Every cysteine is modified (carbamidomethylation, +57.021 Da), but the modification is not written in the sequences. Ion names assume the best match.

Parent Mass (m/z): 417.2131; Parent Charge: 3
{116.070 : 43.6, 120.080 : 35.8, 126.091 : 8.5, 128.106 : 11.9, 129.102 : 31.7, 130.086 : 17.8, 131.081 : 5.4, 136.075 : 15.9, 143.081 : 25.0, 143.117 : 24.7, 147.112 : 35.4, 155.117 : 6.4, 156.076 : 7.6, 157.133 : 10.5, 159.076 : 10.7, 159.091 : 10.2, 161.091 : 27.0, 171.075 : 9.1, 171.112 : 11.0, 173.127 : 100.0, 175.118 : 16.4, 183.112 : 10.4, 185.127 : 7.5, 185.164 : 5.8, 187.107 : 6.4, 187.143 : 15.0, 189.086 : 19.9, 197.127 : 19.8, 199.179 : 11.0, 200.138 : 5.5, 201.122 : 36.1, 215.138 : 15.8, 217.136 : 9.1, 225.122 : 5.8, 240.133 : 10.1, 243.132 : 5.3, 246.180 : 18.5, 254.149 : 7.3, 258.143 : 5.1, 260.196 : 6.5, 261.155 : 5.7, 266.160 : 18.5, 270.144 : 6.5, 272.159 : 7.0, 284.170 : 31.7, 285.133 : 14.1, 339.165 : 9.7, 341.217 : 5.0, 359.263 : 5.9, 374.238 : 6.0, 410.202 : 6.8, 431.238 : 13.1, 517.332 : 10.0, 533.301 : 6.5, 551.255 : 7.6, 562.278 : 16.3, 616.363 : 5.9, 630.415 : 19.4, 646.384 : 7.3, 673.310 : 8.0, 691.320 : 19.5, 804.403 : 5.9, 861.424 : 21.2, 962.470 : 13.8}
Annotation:
| m/z | ion |
|---|---|
| 147.112 | y1 |
| 284.170 | y2 |
| 431.238 | y3 |
| 562.278 | y4 |
| 691.320 | y5 |
| 804.403 | y6 |
| 861.424 | y7 |
| 962.470 | y8 |
| 189.086 | b2 |
| 129.102 | y1-H2O |
| 130.086 | y1-NH3 |
| 266.160 | y2-H2O |
| 673.310 | y5-H2O |
| 171.075 | b2-H2O |
| 270.144 | b3-H2O |
| 161.091 | a2 |
| 240.133 | int VTG-H2O |
| 254.149 | int TGL-H2O |
| 258.143 | int VTG |
| 272.159 | int TGL |
| 120.080 | immonium F |
Rank 1: STVTGLEMFHK, firm
Precursor mass error: +0.2 ppm | Share of listed intensity explained: 38% | Backbone bonds with an ion: 9 of 10 | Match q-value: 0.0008 | Precursor neutral mass: 1248.617 Da | Residues the ladder does not order: S1-T2

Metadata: Sample details: organism: mouse gut microbiome with Escherichia coli spike-in; material: feces peptides spiked with E. coli peptides; treatment: 13C-labeled E. coli peptide spike-in; dose: 50 atom% 13C. Enzymatic digestion was performed using trypsin. Spectra were acquired by HCD fragmentation; the instrument was Orbitrap Fusion.